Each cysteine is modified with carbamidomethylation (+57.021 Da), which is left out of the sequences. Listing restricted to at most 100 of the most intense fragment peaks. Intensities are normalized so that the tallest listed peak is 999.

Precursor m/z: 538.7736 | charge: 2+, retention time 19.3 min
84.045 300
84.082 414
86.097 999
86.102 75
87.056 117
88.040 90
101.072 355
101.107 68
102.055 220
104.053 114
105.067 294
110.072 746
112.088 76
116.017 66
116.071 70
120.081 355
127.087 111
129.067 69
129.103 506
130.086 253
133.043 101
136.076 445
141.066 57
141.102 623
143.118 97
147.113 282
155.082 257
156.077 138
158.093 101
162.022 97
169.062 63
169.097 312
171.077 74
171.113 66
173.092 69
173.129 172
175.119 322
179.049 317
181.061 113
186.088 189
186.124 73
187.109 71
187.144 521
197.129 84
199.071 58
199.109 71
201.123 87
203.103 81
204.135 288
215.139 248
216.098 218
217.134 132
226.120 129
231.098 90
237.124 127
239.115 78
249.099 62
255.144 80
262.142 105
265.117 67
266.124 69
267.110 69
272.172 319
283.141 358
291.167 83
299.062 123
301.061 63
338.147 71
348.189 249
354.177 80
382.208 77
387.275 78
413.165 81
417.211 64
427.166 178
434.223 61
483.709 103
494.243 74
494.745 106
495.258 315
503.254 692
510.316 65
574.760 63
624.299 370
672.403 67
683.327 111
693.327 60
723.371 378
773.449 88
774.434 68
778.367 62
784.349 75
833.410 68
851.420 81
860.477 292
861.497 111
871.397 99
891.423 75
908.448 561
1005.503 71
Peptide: APGQVEFGSGK (secure)
Molecular formula: C47H73N13O16
Theoretical neutral mass: 1075.5298 Da
Error: +2.6 ppm
Matched intensity: 44%
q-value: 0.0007
Order not fixed by the main ion series: none
Matched peaks:
* 503.254 = y10^2
* 141.102 = a2
* 908.448 = y9
* 129.103 = y1-H2O
* 84.082 = immonium K-NH3
* 723.371 = y7
* 624.299 = y6
* 283.141 = internal-PGQ
* 101.072 = immonium Q
* 120.081 = immonium F
* 495.258 = y5
* 169.097 = b2
* 84.045 = immonium E-H2O
* 204.135 = y2
* 147.113 = y1
* 130.086 = y1-NH3
* 348.189 = y4
* 102.055 = immonium E
* 226.120 = b3
* 494.745 = y10-NH3^2
* 291.167 = y3
* 851.420 = y8
* 354.177 = b4
* 382.208 = internal-PGQV
* 891.423 = y9-NH3
* 186.124 = y2-H2O
* 1005.503 = y10
* 187.109 = y2-NH3
* 101.107 = immonium K
* 833.410 = y8-H2O
* 417.211 = y8-H2O^2

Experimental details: Proteins were subjected to digestion with trypsin. Acquired with HCD fragmentation.